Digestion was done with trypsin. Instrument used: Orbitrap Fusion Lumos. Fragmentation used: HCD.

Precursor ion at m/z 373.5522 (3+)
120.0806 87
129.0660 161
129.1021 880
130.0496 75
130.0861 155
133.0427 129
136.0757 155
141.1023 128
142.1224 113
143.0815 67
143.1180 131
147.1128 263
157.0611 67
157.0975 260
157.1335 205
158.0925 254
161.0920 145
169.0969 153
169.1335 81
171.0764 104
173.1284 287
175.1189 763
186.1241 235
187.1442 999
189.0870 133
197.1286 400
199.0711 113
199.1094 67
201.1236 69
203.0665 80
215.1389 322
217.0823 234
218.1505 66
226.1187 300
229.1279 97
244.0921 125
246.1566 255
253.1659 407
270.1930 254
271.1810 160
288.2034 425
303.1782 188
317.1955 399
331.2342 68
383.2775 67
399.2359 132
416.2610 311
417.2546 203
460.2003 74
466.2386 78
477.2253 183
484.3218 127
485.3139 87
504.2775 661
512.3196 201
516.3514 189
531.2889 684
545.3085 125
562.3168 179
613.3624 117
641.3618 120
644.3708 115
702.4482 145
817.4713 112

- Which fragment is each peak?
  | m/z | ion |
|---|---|
| 129.1021 | y1-H2O |
| 130.0861 | y1-NH3 |
| 147.1128 | y1 |
| 187.1442 | a2 |
| 197.1286 | b2-H2O |
| 201.1236 | y2-NH3 |
| 215.1389 | b2 |
| 218.1505 | y2 |
| 331.2342 | y3 |
| 516.3514 | y4 |
| 702.4482 | y6 |
| 817.4713 | y7 |

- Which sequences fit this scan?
    LTSDSVK(+57.02)LAK (confidence 0.90)

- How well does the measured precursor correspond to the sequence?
  From the calculated m/z, 373.5520, an error of +0.4 ppm follows.

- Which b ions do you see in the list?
  b2.

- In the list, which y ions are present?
  y1, y2, y3, y4, y6 and y7.

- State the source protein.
  Pyruvate carboxylase, mitochondrial (Pc, Q05920), residues 291 to 300 (not unique: other genes encoding it, 1).